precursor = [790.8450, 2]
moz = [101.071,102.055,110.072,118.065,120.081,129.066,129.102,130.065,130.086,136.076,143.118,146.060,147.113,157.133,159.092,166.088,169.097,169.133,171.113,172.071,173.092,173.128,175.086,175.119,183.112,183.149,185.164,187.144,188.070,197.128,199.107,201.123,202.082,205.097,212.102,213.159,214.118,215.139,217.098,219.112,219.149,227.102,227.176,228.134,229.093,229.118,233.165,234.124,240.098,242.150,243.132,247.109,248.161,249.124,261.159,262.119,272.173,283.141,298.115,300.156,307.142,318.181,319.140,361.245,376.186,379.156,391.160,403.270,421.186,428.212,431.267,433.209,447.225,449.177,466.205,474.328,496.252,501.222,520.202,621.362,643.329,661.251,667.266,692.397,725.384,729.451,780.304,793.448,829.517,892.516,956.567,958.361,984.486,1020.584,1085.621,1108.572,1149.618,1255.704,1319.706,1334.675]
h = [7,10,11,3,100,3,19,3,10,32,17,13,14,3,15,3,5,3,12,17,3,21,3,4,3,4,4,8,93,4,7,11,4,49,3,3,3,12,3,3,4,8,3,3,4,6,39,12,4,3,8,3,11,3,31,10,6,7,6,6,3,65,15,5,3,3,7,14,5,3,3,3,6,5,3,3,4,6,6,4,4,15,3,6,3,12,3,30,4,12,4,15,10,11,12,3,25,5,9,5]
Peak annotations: 120.081: imm. F, 136.076: imm. Y, 159.092: imm. W, 172.071: b2, 202.082: int GGS, 205.097: y1, 318.181: y2, 319.140: b3, 449.177: b4-NH3, 466.205: b4
Plausible peptides: {"GNFFMGGSSGGYTIW": 0.90}
PTMs: none
Chemical formula: C73H97N17O21S
Intensity explained: 28%
Protein match: DAZ-associated protein 2 (dazap2, Q6P4V6)
Neutral mass: 1579.675 Da

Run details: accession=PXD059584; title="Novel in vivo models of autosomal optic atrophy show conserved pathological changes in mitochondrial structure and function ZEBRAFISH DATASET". organism=Danio rerio. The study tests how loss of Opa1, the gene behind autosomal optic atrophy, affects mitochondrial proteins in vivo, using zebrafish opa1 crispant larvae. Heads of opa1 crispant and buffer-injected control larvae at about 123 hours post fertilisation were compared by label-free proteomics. Conditions of this sample: material: larval heads. Proteolytic enzyme: trypsin. Which instrument? Q Exactive. Fragments with a clear isotope pattern were recalculated as singly charged ions.